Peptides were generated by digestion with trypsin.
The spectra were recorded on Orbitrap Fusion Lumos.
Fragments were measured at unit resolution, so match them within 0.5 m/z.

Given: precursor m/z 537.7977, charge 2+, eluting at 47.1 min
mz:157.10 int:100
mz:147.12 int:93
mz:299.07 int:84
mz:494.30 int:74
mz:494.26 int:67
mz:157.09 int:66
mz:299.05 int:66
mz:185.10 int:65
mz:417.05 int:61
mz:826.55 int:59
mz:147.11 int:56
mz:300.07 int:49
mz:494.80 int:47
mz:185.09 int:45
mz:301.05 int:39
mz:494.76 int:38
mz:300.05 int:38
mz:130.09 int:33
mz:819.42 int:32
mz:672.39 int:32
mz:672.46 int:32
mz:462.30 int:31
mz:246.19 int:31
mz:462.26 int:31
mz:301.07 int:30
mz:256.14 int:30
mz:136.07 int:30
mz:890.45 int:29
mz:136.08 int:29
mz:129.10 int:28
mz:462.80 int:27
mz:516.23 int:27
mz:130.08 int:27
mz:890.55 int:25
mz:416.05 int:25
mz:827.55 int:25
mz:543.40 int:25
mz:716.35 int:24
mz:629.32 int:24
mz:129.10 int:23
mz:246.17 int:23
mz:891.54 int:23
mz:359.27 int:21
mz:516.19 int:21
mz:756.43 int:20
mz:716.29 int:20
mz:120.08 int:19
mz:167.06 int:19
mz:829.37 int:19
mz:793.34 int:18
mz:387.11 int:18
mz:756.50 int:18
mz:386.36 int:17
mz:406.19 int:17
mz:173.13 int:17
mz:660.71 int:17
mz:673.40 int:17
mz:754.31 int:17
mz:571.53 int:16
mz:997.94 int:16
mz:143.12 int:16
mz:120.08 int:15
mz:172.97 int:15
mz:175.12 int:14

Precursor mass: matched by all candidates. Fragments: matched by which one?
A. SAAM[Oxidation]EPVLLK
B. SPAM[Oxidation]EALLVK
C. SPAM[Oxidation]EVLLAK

B, sequence SPAM[Oxidation]EALLVK. The counts of b and y ions that match are 2 for A, 12 for B and 8 for C.

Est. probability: 99%
Marked peaks: {"147.12": "y1", "246.19": "y2", "359.27": "y3", "543.40": "y5", "672.39": "y6", "819.42": "y7", "890.45": "y8", "494.30": "y9²⁺", "185.10": "b2", "256.14": "b3", "716.35": "b7", "829.37": "b8", "129.10": "y1-H2O", "167.06": "b2-H2O", "157.10": "a2"}